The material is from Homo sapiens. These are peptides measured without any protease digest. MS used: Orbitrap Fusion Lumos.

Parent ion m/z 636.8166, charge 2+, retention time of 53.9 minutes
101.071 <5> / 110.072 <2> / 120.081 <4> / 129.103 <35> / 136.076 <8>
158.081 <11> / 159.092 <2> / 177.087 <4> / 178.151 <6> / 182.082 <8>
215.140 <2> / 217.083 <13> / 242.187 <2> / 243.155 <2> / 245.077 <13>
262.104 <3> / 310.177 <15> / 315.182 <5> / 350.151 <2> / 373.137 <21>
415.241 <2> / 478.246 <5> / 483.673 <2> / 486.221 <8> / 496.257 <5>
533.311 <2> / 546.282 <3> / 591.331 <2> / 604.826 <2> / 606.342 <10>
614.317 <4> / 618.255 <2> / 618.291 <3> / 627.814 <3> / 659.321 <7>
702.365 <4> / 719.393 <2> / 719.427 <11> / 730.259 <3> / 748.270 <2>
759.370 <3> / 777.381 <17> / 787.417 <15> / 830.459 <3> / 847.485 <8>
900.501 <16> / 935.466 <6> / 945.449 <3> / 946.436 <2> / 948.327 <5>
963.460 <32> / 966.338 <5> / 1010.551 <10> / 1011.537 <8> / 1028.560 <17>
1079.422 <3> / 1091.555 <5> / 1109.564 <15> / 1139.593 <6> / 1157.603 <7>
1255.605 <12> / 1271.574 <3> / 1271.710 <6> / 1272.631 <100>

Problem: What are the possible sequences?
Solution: DEQLKYWKY
Est. probability: 0.99

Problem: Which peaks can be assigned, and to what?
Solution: immonium Q 101.071 | immonium Y 136.076 | immonium W 159.092 | y1 182.082 | a2 217.083 | internal LK 242.187 | b2 245.077 | y2 310.177 | internal WK 315.182 | internal YW 350.151 | b3 373.137 | y3-H2O 478.246 | b4 486.221 | y3 496.257 | internal QLKY 533.311 | b8²⁺ 546.282 | internal LKYW 591.331 | internal KYWK 606.342 | b5 614.317 | prec-H2O²⁺ 627.814 | y4 659.321 | b6-H2O 759.370 | b6 777.381 | y5 787.417 | y6 900.501 | a7 935.466 | b7-H2O 945.449 | b7-NH3 946.436 | b7 963.460 | y7-NH3 1011.537 | y7 1028.560 | b8 1091.555 | y8-H2O 1139.593 | y8 1157.603 | prec 1272.631

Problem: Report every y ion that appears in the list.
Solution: y1, y2, y3, y4, y5, y6, y7 and y8.